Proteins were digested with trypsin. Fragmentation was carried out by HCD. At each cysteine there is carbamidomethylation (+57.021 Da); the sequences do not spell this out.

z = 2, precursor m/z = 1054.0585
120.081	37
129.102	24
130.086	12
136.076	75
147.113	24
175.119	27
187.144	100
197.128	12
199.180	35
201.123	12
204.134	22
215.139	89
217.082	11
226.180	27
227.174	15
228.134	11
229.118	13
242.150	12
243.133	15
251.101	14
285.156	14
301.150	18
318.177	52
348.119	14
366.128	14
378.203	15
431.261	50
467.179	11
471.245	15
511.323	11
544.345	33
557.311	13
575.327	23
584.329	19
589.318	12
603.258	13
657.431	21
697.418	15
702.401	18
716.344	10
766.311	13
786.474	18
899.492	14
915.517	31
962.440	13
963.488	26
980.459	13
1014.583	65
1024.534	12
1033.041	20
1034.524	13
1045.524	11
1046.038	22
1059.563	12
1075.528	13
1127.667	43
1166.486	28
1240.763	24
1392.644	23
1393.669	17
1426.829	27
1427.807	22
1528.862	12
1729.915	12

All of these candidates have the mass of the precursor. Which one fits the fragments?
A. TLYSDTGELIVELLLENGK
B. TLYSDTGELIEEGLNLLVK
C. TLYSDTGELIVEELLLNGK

Option C. Count of matched b and y ions: 13 for A, 9 for B and 16 for C.

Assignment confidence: very high
Labelled peaks: 129.10: y1-H2O; 130.09: y1-NH3; 136.08: immonium Y; 147.11: y1; 187.14: a2; 197.13: b2-H2O; 199.18: internal LI-CO; 201.12: internal VE-CO; 204.13: y2; 215.14: b2; 217.08: internal DT; 227.17: internal LI; 228.13: internal LN; 229.12: internal VE; 243.13: internal EL; 251.10: internal YS; 285.16: internal LNG; 301.15: y3-NH3; 318.18: y3; 348.12: internal YSD-H2O; 366.13: internal YSD; 378.20: b3; 431.26: y4; 467.18: internal YSDT; 471.25: internal IVEE; 544.35: y5; 657.43: y6; 786.47: y7; 915.52: y8; 962.44: b9-H2O; 980.46: b9; 1014.58: y9; 1075.53: b10-H2O; 1127.67: y10; 1240.76: y11; 1426.83: y13; 1729.92: y16